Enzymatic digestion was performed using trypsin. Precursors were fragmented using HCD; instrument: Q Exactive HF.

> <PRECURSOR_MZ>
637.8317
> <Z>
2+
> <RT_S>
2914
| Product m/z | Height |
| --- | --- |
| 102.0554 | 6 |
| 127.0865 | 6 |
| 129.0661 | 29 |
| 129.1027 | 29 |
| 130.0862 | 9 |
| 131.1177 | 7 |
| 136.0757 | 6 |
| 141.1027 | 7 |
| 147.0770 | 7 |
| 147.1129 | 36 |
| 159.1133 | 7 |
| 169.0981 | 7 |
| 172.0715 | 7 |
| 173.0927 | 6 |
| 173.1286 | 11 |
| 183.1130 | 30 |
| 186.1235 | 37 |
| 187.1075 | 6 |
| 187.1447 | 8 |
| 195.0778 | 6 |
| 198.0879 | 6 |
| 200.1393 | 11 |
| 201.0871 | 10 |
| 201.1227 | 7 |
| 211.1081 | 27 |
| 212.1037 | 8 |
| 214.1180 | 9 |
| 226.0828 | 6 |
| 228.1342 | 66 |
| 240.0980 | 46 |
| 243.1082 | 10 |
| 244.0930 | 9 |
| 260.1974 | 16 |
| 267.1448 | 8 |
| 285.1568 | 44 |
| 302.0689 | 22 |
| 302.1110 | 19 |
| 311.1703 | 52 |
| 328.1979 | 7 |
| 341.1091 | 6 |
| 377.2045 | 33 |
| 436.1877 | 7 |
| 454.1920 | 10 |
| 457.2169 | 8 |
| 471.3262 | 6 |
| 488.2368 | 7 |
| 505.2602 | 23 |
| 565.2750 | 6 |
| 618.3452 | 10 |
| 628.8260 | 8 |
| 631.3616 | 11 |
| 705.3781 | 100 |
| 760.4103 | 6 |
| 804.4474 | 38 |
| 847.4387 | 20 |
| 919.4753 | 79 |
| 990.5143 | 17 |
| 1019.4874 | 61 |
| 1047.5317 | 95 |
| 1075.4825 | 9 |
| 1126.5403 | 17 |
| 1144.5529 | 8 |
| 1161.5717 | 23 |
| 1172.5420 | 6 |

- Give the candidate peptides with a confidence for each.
  LNGADVSLQTEK
How sure: secure, 99%

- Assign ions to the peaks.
  102.06 [E immonium], 129.07 [internal GA], 129.10 [y1-H2O], 130.09 [y1-NH3], 147.11 [y1], 159.11 [internal VS-CO], 169.10 [internal VS-H2O], 172.07 [internal NG], 173.13 [internal SL-CO], 183.11 [internal SL-H2O], 187.11 [internal VS], 200.14 [a2], 201.12 [internal SL], 211.11 [b2-NH3], 228.13 [b2], 243.11 [internal NGA], 244.09 [internal GAD], 267.14 [b3-H2O], 285.16 [b3], 377.20 [y3], 454.19 [b5-NH3], 488.24 [y4-NH3], 505.26 [y4], 618.35 [y5], 628.83 [precursor-H2O 2+], 705.38 [y6], 804.45 [y7], 919.48 [y8], 990.51 [y9], 1047.53 [y10], 1144.55 [y11-NH3], 1161.57 [y11]

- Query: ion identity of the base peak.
  It is y6 at m/z 705.3781: the last 6 residues (SLQTEK), charge 1+.

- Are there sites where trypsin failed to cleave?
  None present.